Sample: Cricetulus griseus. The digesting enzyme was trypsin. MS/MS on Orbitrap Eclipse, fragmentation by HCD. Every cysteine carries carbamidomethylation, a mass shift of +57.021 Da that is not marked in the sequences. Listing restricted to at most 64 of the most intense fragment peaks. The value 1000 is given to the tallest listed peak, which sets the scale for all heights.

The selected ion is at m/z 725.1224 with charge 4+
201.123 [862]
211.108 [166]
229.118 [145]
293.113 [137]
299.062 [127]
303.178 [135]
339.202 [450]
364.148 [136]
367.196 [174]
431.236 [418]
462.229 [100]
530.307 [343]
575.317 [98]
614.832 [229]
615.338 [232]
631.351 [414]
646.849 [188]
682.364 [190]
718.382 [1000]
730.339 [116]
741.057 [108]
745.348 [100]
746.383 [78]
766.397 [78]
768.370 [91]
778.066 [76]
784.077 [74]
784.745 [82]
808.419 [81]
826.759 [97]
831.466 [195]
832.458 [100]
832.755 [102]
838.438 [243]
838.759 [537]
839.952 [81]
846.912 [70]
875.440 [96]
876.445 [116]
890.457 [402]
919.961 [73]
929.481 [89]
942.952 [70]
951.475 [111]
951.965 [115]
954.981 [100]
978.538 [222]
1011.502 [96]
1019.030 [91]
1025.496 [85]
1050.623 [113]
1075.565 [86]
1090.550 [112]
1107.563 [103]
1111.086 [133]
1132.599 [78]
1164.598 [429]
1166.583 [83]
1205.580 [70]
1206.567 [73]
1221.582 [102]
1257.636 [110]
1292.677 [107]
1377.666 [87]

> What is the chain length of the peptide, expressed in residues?
The peptide has 25 residues.

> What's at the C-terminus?
Arginine, symbol R.

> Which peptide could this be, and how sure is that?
{"EVGVYEALKDDSWLKGEFISTVQQR": "99%"}

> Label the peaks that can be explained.
201.123 is a2+; 211.108 is b2-H2O+; 229.118 is b2+; 293.113 is internal YE; 303.178 is y2+; 364.148 is internal YEA; 367.196 is b4-H2O+; 431.236 is y3+; 530.307 is y4+; 631.351 is y5+; 646.849 is y11++; 718.382 is y6+; 730.339 is b7-H2O+; 741.057 is y19+++; 784.077 is y20+++; 831.466 is y7+; 838.438 is y21+++; 839.952 is y14++; 890.457 is y23+++; 951.475 is b17-H2O++; 951.965 is b17-NH3++; 954.981 is y16++; 978.538 is y8+; 1019.030 is y17++; 1025.496 is b18-NH3++; 1075.565 is y18++; 1090.550 is b19++; 1107.563 is y9+; 1111.086 is y19++; 1164.598 is y10+; 1166.583 is y20-H2O++; 1292.677 is y11+

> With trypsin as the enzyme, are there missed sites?
2 left uncut: after K9 and K15.